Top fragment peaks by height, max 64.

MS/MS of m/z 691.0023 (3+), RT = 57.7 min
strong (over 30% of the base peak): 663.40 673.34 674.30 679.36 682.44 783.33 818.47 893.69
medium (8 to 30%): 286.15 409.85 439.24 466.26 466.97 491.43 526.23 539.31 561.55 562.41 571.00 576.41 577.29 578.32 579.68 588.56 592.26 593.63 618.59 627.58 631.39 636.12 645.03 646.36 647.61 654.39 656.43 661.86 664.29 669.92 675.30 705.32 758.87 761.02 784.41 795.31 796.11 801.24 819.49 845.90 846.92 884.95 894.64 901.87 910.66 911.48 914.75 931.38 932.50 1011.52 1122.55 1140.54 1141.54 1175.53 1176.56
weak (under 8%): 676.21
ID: (+57.02)-LDFTGNLIEDIEDGTFSK
Chance of being right: 0.60
Competing matches: LD(+57.02)FTGNLIEDIEDGTFSK 0.10
Observed mass: 2069.985 Da
Peak labels, taking the likeliest candidate: 539.31 is y5 | 654.39 is y6 | 783.33 is y7 | 1011.52 is y9 | 1140.54 is y10 | 571.00 is y10 2+ | 627.58 is y11 2+ | 893.69 is y16 2+ | 286.15 is b2 | 705.32 is b6 | 818.47 is b7 | 1175.53 is b10 | 588.56 is b10 2+ | 645.03 is b11 2+ | 795.31 is b14 2+ | 845.90 is b15 2+ | 784.41 is y7 iso1 | 819.49 is b7 iso1

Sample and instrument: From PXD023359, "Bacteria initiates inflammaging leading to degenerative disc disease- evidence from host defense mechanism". The sample was taken from Homo sapiens. Recorded for this sample: clinical group: degenerated disc. The digest was prepared with trypsin. Acquired on LTQ Orbitrap Velos with CID. Fragment tolerance: 0.5 m/z.